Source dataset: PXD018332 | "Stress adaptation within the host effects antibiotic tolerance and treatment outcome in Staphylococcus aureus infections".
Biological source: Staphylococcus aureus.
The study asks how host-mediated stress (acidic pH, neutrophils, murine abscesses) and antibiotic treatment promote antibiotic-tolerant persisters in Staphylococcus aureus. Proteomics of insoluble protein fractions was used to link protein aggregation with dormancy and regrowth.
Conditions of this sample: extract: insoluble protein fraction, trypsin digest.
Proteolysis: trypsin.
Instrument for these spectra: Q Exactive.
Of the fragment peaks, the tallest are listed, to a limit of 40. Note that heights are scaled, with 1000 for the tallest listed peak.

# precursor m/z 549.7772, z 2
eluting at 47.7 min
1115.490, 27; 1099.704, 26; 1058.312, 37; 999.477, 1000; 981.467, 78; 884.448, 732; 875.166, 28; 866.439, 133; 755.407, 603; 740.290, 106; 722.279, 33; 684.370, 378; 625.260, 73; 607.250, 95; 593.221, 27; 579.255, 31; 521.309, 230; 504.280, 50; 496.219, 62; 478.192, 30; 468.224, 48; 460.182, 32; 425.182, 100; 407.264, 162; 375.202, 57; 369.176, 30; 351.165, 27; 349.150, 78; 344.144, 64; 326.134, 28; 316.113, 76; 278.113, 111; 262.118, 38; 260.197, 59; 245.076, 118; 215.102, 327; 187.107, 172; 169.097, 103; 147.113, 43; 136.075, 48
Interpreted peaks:
- y1 +K, 147.11
- y2 +L, 260.20
- y3 +F, 407.26
- y4 +N, 521.31
- y5 +Y, 684.37
- y6 +A, 755.41
- y7 +E, 884.45
- y8 +D, 999.48
- b2 +VD, 215.10
- b3 +E, 344.14
- y4-NH3, 504.28
- y7-H2O, 866.44
- y8-H2O, 981.47
- b3-H2O, 326.13
- a2, 187.11
- internal DE, 245.08
- internal NF, 262.12
- internal YN, 278.11
- internal DEA, 316.11
- internal AYN, 349.15
- internal NFL, 375.20
- internal YNF, 425.18
- internal EAYN, 478.19
- internal AYNF, 496.22
- imm. Y, 136.08
Putative peptide: VDEAYNFLK
Confidence in the match: high
Formula: C51H75N11O16; Matched intensity: 87%; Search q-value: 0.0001; Taxon: Staphylococcus aureus; Order not shown by the fragments: none